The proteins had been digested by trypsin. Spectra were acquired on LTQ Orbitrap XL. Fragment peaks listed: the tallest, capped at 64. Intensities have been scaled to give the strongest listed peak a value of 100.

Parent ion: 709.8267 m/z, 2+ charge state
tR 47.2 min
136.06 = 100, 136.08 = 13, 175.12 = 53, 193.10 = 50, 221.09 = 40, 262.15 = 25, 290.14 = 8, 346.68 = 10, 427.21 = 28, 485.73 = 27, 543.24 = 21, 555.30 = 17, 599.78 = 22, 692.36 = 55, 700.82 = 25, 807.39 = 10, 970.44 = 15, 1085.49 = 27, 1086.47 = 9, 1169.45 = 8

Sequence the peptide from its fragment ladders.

Precursor: m/z 709.8267; charge: 2+; neutral mass: 1417.639 Da.

For the y series, read from the C-terminus and start from water plus a proton (19.018):
y1 175.12: +156.10 = R
y2 290.14: +115.02 = D
y3 427.21: +137.07 = H
y4 555.30: +128.09 = K
y5 692.36: +137.06 = H
y6 807.39: +115.03 = D
y7 970.44: +163.05 = Y
Delta (MH+ - last y): 448.21 = an unread stretch

That gives <gap 448.21>YDHKHDR; these steps do not settle the rest.

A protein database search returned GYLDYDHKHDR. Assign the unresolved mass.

448.21: GYLD, 448.196 by calculation
Its calculated mass is 1417.637 Da, and the precursor gives 1417.639.

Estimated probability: 99%
Assignments:
136.08 → Imm-Y
175.12 → y1
193.10 → a2
221.09 → b2
290.14 → y2
346.68 → y5^2
427.21 → y3
485.73 → y7^2
543.24 → y8^2
555.30 → y4
599.78 → y9^2
692.36 → y5
700.82 → p-H2O^2
807.39 → y6
970.44 → y7
1085.49 → y8